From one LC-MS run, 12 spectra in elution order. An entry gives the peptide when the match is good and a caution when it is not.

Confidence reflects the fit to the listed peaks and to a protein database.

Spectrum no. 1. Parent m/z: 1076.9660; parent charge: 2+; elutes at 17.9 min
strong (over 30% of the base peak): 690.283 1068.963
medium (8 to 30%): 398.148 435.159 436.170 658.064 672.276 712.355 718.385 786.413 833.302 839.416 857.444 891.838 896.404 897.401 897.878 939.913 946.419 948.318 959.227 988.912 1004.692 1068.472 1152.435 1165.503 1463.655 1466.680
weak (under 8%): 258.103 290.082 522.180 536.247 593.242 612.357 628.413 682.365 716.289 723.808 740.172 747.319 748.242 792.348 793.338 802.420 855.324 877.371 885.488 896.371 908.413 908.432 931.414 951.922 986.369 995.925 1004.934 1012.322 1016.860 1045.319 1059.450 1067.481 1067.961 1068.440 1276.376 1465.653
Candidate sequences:
1) YVVVSHTAGSSC(+57.02)NTPASC(+57.02)QQ, 90%
Ions assigned: y6 at 690.283, y3 at 435.159, b8 at 857.444, parent-NH3(2+) at 1068.472, y10 at 1152.435, b14 at 1463.655, y6-H2O at 672.276, b18(2+) at 939.913, b7 at 786.413, y5 at 593.242, y17(2+) at 896.371, b18-NH3(2+) at 931.414, parent-H2O(2+) at 1067.961, b14-NH3(2+) at 723.808

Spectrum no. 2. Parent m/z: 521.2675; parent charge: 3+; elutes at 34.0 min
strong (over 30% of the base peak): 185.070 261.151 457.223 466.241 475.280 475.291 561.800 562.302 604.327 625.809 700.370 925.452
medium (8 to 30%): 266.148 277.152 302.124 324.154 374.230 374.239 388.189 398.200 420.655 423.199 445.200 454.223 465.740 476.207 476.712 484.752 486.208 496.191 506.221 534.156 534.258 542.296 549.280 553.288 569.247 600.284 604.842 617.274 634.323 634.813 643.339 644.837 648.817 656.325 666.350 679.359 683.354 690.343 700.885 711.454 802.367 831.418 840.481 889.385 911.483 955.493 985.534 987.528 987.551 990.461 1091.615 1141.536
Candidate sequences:
1) YLYHGQT(-18.01)LETLGGK, 85%
Ions assigned: y6 at 604.327, y11(2+) at 561.800, y5 at 475.291, y3 at 261.151, b7(2+) at 423.199, y12(2+) at 643.339, b2 at 277.152, y12-NH3(2+) at 634.813, y10-NH3(2+) at 484.752, y10 at 985.534, internal YHGQ at 486.208, y11-NH3(2+) at 553.288, y12-H2O(2+) at 634.323, y9-NH3 at 911.483, y4 at 374.239

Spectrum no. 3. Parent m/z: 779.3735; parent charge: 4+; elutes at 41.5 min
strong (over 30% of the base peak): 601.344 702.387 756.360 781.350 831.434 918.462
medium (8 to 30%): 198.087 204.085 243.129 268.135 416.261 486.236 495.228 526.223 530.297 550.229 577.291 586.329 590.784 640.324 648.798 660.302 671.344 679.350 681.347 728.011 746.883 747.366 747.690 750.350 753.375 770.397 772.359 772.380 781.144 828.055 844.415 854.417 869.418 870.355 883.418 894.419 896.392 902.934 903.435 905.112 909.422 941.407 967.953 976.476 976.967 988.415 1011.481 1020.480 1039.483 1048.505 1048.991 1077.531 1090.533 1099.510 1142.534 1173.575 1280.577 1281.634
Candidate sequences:
1) SYIEVSHGLGHVPQQN(+0.98)GFSGTSETANIQR, 50%
2) SYIEVSHGLGHVPQ(+0.98)QNGFSGTSETANIQR, 15%
Ions assigned, assuming the first: y6 at 702.387, y5 at 601.344, y7 at 831.434, y8 at 918.462, b17(2+) iso1 at 903.435, b11(2+) at 590.784, b12(2+) at 640.324, y4 at 530.297, b19-NH3(2+) at 1011.481, b17(2+) at 902.934, b20(2+) at 1048.505, y17-H2O(2+) at 909.422, y18(2+) at 967.953, internal PQQN(+0.98)G at 526.223, b18(2+) at 976.476, y3 at 416.261, b22(2+) at 1142.534, b17-NH3(2+) at 894.419, b20-H2O(2+) at 1039.483

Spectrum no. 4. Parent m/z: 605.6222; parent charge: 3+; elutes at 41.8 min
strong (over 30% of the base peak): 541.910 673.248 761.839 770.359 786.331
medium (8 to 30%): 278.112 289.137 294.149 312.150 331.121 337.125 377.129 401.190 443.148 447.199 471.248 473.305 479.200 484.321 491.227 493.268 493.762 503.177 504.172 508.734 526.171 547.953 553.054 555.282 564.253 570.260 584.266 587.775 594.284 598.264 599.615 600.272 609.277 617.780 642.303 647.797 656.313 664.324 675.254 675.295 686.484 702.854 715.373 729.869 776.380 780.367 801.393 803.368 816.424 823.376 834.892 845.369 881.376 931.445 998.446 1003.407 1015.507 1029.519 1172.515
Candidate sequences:
1) M(+15.99)LDAED(-18.01)IVNTARPDEK, 40%
2) M(+15.99)LD(-18.01)AEDIVNTARPDEK, 25%
3) M(+15.99)LDAE(-18.01)DIVNTARPDEK, 20%
Ions assigned, assuming the first: b6 at 673.248, b14(2+) at 770.359, b7 at 786.331, b14-NH3(2+) at 761.839, parent-H2O(3+) at 599.615, y9 at 1029.519, y7 at 816.424, b4 at 447.199, b12(2+) at 664.324, b15(2+) at 834.892, y6 at 715.373

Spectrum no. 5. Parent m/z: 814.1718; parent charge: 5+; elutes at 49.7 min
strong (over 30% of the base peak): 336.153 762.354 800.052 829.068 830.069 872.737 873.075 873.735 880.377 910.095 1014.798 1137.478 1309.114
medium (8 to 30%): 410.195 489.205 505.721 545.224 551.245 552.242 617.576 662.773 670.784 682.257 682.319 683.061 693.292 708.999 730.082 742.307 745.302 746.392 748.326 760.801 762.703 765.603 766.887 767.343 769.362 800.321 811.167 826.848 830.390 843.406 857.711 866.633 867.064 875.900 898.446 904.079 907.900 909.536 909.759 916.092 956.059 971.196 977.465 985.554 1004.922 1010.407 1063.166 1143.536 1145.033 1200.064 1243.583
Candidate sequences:
1) TYASQGGTNEQWQMSLGTSEDHQHFTC(+57.02)TIWRPQGK, 80%
Ions assigned: y22(3+) iso1 at 873.075, y20(3+) at 800.052, b11 at 1137.478, y19(3+) at 762.354, b9 at 880.377, b3 at 336.153, y22(3+) at 872.737, y21(3+) at 829.068, y14(2+) at 898.446, y26(3+) at 1063.166, b8-H2O at 748.326, y24(3+) at 977.465, y8 at 985.554, b5 at 551.245

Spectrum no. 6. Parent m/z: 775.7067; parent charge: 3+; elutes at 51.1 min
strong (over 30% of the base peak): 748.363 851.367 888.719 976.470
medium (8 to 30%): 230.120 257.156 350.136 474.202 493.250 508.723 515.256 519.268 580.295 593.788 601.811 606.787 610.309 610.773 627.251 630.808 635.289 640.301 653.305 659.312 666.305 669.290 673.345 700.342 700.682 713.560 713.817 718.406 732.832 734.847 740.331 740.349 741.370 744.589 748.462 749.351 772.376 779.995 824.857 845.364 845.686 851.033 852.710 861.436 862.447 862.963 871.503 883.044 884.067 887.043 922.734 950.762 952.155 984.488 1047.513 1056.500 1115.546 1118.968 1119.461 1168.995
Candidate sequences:
1) LTSDQKPDVMYADIGGMDIQK, 90%
Ions assigned: y7 at 748.363, y9 at 976.470, b13(2+) at 732.832, y10 at 1047.513, b10 at 1115.546, b9 at 984.488, y8 at 861.436, b11-H2O(2+) at 630.808, b12-H2O(2+) at 666.305, b6 at 673.345, y10-H2O(2+) at 515.256

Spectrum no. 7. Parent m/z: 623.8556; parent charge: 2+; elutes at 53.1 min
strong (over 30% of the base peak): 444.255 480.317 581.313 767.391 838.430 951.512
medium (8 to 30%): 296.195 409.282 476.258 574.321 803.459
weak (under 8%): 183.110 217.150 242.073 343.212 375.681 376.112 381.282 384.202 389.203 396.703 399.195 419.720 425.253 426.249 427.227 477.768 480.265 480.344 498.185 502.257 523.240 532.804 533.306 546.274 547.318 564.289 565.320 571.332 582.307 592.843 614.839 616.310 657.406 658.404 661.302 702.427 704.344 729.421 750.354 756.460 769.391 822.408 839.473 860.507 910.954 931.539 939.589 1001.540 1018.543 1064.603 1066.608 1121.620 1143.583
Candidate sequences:
1) (+26.02)-VGIIAWHPTAR, 85%
Ions assigned: y7 at 838.430, y6 at 767.391, y5 at 581.313, y4 at 444.255, y8 at 951.512, b5 at 480.317, b4 at 409.282, b3 at 296.195, y8(2+) at 476.258, b7 at 803.459, y5-NH3 at 564.289, b9 at 1001.540, y4-NH3 at 427.227, b2 at 183.110, a4 at 381.282, y10 at 1121.620, y7(2+) at 419.720, y9 at 1064.603, y6(2+) at 384.202, y6-NH3 at 750.354, y6-NH3(2+) at 375.681, y4-H2O at 426.249, y9(2+) at 532.804

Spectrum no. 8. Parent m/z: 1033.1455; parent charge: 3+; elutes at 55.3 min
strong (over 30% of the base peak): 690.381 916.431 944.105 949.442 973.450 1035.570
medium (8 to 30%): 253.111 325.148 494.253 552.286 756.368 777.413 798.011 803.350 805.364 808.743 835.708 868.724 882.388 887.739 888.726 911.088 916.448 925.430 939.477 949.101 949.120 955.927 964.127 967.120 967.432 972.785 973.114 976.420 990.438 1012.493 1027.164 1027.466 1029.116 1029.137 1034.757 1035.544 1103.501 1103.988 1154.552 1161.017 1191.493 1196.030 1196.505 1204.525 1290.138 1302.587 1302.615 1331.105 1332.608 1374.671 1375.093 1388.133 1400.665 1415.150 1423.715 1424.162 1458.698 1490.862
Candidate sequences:
1) ESGYM(+15.99)HIQC(+57.02)TKPDTVGSALNDSPVGLAAY, 80%
2) ESGYMHIQC(+57.02)TKP(+15.99)DTVGSALNDSPVGLAAY, 5%
Ions assigned, assuming the first: y7 at 690.381, b22(2+) at 1204.525, b22-NH3(2+) at 1196.030, y5 at 494.253, parent-NH3(3+) at 1027.466, b21(2+) at 1161.017, b24(2+) at 1302.587, y8 at 777.413, b25(2+) at 1331.105, b15(2+) at 882.388, b28(2+) at 1458.698, b20(2+) at 1103.501

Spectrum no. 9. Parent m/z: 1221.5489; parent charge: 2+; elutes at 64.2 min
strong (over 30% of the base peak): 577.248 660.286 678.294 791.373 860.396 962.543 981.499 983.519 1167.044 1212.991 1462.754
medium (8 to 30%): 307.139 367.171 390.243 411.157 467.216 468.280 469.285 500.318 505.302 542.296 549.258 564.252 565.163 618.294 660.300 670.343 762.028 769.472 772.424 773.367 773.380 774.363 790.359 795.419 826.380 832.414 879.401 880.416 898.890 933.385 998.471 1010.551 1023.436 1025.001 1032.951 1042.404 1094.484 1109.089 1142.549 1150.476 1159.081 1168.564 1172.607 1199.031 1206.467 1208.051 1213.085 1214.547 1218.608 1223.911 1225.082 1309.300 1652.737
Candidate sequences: no peptide assigned

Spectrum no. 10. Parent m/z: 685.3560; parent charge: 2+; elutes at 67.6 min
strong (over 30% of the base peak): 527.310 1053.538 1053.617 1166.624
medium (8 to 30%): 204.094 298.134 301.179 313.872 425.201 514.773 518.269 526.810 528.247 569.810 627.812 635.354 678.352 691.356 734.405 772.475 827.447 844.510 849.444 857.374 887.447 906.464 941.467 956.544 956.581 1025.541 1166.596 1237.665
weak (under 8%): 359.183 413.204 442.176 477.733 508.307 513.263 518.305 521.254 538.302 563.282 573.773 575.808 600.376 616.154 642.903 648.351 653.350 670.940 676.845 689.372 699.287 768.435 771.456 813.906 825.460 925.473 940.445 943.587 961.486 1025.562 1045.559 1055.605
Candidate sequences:
1) IDLGVHVDGFIAN, 99%
Ions assigned: b10 at 1053.538, b11 at 1166.624, a10 at 1025.541, b6 at 635.354, b9 at 906.464, b7 at 734.405, b10-H2O(2+) at 518.269, y2 at 204.094, b12 at 1237.665, b8 at 849.444, parent-NH3(2+) at 676.845, y9-NH3(2+) at 477.733

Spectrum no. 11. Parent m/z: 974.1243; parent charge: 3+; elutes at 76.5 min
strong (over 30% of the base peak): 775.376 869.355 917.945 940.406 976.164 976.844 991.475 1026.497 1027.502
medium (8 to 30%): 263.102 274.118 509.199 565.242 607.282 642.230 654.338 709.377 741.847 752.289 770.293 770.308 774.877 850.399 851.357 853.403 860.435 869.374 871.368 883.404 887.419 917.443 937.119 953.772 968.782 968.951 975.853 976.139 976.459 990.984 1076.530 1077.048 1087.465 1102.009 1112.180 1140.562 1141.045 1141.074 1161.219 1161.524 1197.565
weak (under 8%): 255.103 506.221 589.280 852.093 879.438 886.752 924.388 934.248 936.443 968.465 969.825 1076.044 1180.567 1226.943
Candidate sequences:
1) DFTYDQVAFNGLPQFVQDLHDHGQ(+0.98)K, 20%
2) DFTYDQVAFNGLPQFVQ(+0.98)DLHDHGQK, 15%
3) DFTYDQVAFN(+0.98)GLPQFVQDLHDHGQK, 15%
Ions assigned, assuming the first: y18(2+) at 1026.497, y16(2+) iso1 at 917.945, y13(2+) at 775.376, b8 at 940.406, y16(2+) at 917.443, b7 at 869.374, b6 at 770.293, b7-H2O at 851.357, y17(2+) at 990.984, b5 at 642.230, b9 at 1087.465, y21(2+) at 1197.565, b6-H2O at 752.289, b2 at 263.102, y15(2+) at 860.435, b4-H2O at 509.199, internal YDQV at 506.221, y10(2+) at 589.280, y19(2+) at 1076.044, parent-NH3(3+) at 968.465, y23(3+) at 886.752

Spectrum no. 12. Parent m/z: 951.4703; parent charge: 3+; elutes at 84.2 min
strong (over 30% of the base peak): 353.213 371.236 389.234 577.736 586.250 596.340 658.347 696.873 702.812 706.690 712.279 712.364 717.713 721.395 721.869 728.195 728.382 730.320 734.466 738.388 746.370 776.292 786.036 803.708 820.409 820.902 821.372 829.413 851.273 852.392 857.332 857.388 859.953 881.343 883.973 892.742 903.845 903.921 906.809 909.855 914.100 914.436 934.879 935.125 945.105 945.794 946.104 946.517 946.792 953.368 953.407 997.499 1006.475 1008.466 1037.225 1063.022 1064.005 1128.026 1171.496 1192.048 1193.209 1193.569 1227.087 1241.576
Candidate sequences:
1) LKEVEELEQLTQQLMQDMEHPQR, 40%
Ions assigned: y16(2+) at 1006.475, b3 at 371.236, y20(2+) at 1241.576, y9-NH3(2+) at 577.736, y9(2+) at 586.250, y9 at 1171.496, b20(2+) at 1227.087, b3-H2O at 353.213, y17(2+) at 1063.022, parent-NH3(3+) at 945.794, b6 at 728.382, b12-NH3(2+) at 712.364, y13(2+) at 821.372, y19(2+) at 1192.048

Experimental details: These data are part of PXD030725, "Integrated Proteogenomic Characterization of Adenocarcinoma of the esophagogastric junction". Origin (species): Homo sapiens. Recorded for this sample: material: esophagogastric junction tissue. Digested with trypsin. Measured on autoflex.